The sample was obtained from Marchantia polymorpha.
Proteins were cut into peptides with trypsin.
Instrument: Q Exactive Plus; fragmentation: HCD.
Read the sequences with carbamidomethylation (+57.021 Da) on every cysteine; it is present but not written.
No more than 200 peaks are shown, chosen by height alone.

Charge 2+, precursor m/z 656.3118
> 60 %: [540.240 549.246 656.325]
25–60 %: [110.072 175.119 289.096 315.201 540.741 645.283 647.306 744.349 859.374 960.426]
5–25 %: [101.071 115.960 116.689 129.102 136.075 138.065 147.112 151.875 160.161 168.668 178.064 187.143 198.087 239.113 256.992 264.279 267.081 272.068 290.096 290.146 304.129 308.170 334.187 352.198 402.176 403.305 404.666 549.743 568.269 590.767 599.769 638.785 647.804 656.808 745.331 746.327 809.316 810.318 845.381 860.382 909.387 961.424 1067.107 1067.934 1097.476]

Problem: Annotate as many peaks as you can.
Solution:
- imm(H), 110.07
- y1, 175.12
- a2, 187.14
- int. TH, 239.11
- y2, 290.15
- b3-H2O, 334.19
- b3, 352.20
- y9-H2O(2+), 540.24
- y9-H2O(2+) iso1, 540.74
- y9(2+), 549.25
- y9(2+) iso1, 549.74
- b5, 568.27
- y10-H2O(2+), 590.77
- y10(2+), 599.77
- y5, 645.28
- precursor-H2O(2+), 647.31
- precursor-H2O(2+) iso1, 647.80
- y6, 744.35
- y7, 859.37
- y7 iso1, 860.38
- y8, 960.43
- y8 iso1, 961.42
- y9, 1097.48

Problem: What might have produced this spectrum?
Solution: LTHTDVPEEDR 99%

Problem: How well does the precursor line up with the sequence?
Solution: Calculated m/z: 656.3124; error: -0.9 ppm.

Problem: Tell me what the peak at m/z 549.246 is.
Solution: The peak at m/z 549.246 comes from y9(2+), that is, the last 9 residues (HTDVPEEDR), charge 2+.